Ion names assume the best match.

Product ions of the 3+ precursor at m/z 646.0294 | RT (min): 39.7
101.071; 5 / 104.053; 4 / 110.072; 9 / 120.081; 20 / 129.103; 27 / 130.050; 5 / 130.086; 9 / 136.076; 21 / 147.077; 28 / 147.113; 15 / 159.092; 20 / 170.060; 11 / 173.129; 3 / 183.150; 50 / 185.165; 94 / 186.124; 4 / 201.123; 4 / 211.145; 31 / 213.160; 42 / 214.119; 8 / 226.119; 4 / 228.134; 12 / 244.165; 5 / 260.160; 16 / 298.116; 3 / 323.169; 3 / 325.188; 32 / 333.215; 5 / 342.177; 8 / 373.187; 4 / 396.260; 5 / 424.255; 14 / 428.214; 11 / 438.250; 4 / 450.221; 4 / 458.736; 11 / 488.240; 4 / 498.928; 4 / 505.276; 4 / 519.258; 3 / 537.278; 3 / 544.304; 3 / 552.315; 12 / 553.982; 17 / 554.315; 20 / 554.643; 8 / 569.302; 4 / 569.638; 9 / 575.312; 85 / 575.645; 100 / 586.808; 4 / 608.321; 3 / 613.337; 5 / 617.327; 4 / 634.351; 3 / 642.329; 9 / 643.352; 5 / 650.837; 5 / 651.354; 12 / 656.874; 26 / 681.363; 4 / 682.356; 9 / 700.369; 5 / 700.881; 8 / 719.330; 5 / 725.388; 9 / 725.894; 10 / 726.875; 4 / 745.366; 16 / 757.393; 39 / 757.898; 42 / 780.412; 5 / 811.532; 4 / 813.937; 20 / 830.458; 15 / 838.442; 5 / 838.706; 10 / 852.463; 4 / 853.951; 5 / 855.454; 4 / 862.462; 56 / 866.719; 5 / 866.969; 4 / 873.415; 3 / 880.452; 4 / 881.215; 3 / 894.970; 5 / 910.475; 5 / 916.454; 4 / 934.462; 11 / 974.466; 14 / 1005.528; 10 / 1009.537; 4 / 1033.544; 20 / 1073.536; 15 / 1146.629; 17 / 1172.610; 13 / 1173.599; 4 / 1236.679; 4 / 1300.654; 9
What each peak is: 575.65 (y15 3+ isotope), 185.17 (a2), 575.31 (y15 3+), 862.46 (y15 2+), 757.90 (y13 2+ isotope), 213.16 (b2), 757.39 (y13 2+), 325.19 (internal PLN), 129.10 (y1-H2O), 813.94 (y14 2+), 745.37 (y6), 830.46 (y15-CH4SO 2+), 147.11 (y1), 1073.54 (y9), 424.26 (internal PLNV), 974.47 (y8), 1172.61 (y10), 552.32 (internal PLNVQ), 428.21 (y7-H2O 2+), 130.09 (y1-NH3), 1300.65 (y11), 110.07 (imm H), 642.33 (y11-NH3 2+), 342.18 (internal NVQ), 910.48 (y16-NH3 2+), 650.84 (y11 2+), 700.37 (y12 2+), 101.07 (imm Q), 853.95 (y15-NH3 2+), 333.22 (y3), 586.81 (y10 2+), 104.05 (imm M), 1009.54 (y9-CH4SO), 505.28 (y9-CH4SO 2+), 373.19 (y6 2+), 681.36 (y6-CH4SO), 873.42 (y7), 537.28 (y9 2+)
Call: VLPLNVQVVTQHM[Oxidation]QSVK
Confidence in the match: confident, 99%
Precursor error: +2.7 ppm
From protein: DNA-binding protein RFX7 (RFX7, Q2KHR2)
Observed mass: 1935.066 Da
Residues whose order the peaks leave open: V1-L2, H12-Q14, S15-V16

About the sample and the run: Sample from Homo sapiens. Experimental condition: strain: HEK293T; medium: DMEM with 10% fetal calf serum and 2 mM glutamine; method: Q Exactive, HCD, label-free. Digested with trypsin. These are HCD spectra.